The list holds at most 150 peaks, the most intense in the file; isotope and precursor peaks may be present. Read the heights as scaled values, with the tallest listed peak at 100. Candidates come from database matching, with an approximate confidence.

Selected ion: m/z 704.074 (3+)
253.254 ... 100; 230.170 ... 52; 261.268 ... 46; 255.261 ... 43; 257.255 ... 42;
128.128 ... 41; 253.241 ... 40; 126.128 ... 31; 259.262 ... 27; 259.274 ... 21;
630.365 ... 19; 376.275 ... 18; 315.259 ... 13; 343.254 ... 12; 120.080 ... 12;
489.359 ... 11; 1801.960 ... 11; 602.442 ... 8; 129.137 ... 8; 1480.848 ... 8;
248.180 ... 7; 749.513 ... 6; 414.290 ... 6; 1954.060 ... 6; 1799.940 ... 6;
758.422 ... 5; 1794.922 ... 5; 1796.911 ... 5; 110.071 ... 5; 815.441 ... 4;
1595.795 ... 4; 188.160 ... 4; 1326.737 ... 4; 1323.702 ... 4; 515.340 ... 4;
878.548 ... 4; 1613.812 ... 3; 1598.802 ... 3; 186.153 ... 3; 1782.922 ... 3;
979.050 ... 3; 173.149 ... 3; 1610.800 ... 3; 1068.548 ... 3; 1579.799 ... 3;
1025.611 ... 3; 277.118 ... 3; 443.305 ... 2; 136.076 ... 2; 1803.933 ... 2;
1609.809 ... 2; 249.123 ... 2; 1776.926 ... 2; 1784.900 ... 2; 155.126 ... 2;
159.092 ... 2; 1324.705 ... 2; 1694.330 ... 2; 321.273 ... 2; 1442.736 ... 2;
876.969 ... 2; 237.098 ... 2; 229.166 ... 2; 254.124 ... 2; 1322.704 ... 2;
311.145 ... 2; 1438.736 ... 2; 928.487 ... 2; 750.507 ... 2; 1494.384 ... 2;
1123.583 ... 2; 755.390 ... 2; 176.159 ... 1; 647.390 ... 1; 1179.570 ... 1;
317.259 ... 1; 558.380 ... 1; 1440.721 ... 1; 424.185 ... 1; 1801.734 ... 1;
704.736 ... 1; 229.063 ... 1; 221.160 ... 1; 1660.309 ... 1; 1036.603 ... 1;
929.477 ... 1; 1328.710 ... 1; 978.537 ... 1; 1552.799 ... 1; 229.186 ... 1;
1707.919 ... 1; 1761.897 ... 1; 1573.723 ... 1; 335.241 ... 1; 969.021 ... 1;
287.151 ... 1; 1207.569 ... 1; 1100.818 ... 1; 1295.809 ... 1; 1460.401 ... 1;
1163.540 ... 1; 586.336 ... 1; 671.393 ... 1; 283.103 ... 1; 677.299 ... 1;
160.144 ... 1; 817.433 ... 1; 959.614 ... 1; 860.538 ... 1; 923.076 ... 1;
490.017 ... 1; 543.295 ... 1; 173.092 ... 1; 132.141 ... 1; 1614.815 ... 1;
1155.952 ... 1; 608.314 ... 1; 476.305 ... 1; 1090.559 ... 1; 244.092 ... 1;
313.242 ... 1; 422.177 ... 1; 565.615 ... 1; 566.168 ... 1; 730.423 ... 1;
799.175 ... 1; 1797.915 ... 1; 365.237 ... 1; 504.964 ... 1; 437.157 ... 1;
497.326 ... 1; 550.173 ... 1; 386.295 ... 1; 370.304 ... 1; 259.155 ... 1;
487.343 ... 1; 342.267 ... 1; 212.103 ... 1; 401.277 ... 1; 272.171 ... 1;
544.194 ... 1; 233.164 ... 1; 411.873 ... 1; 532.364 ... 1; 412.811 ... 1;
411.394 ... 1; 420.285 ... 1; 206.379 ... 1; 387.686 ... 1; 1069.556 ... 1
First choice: (+229.16)-IATDQGNRFEFLLK(+229.16) (almost certain, 99%)
PTMs: a TMT 6/10/11-plex tag on the N-terminus and a TMT 6/10/11-plex tag on K14
Molecular formula: C91[13C]8H158N22[15N]2O26
Calculated mass: 2109.1988 Da
Matched intensity: 35%
Cleavages seen: 13 of 13
Taxon: Mytilus galloprovincialis
Observed mass: 2109.200 Da
Residues whose order the peaks leave open: none
Fragment ions: imm(F) 120.080 | reporter 126.128 | reporter 128.128 | reporter 129.137 | intact tag 230.170 | a1+ 315.259 | b1+ 343.254 | y1+ 376.275 | a2+ 386.295 | b2+ 414.290 | int(FEF) 424.185 | a3+ 487.343 | y2+ 489.359 | b3-H2O+ 497.326 | b3+ 515.340 | b8++ 543.295 | y3+ 602.442 | b9-NH3++ 608.314 | b4+ 630.365 | y4+ 749.513 | b5+ 758.422 | b6+ 815.441 | y5-H2O+ 860.538 | y5+ 878.548 | b7+ 929.477 | y6+ 1025.611 | b8-NH3+ 1068.548 | b8-NH3+ 13C 1069.556 | y10+ 1480.848

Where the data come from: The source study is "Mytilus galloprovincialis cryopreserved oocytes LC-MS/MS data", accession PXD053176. The specimen is from Mytilus galloprovincialis. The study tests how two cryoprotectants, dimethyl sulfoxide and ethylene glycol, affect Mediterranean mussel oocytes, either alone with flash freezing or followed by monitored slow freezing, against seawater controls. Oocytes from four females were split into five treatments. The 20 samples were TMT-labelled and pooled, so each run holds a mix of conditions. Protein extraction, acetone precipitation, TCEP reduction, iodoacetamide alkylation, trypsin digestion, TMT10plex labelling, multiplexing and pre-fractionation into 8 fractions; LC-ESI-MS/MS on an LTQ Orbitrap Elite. Cleaved with trypsin. MS/MS acquired on LTQ Orbitrap Elite.